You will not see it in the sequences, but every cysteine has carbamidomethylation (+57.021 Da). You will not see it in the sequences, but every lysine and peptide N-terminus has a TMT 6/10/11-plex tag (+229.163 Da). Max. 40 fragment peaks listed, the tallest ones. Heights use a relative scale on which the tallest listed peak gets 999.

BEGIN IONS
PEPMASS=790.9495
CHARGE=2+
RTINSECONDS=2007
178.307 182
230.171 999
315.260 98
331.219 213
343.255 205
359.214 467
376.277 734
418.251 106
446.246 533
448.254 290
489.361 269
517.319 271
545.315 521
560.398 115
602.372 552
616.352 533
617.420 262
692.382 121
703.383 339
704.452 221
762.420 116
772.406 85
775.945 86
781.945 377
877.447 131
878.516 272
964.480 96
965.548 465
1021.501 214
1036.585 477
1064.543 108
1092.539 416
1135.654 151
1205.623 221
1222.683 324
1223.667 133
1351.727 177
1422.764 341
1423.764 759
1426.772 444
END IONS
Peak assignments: y1 +K 376.277; y2 +L 489.361; y3 +A 560.398; y4 +G 617.420; y5 +S 704.452; y7 +SS 878.516; y8 +S 965.548; y9 +A 1036.585; y10 +V 1135.654; y11 +S 1222.683; b1 +E 359.214; b2 +S 446.246; b3 +V 545.315; b4 +A 616.352; b5 +S 703.383; b7 +SS 877.447; b8 +S 964.480; b9 +G 1021.501; b10 +A 1092.539; b11 +L 1205.623; b6-H2O 772.406; a1 331.219; a2 418.251; a3 517.319; a10 1064.543; precursor-H2O²⁺ 781.945; intact tag 230.171
Best candidate: ESVASSSSGALK
Conf.: 99%
Runners-up: none in contention
Modifications: only the fixed ones
Formula: C61[13C]8H119N15[15N]2O24
Precursor error: +1.4 ppm
Intensity explained: 72%
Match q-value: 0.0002
Observed mass: 1579.884 Da
Order not fixed by the main ion series: none

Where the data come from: Sample origin: Arabidopsis thaliana. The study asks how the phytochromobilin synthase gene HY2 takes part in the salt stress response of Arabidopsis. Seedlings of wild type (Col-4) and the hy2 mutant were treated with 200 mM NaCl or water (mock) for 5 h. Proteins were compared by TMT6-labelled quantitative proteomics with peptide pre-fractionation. Sample details: strain: Col-4; material: seedlings; genotype: wild type; medium: half-strength Murashige and Skoog, 1% sucrose, agar; fraction: 5. The protease here was trypsin. Recorded with HCD fragmentation (instrument: Orbitrap Fusion Lumos).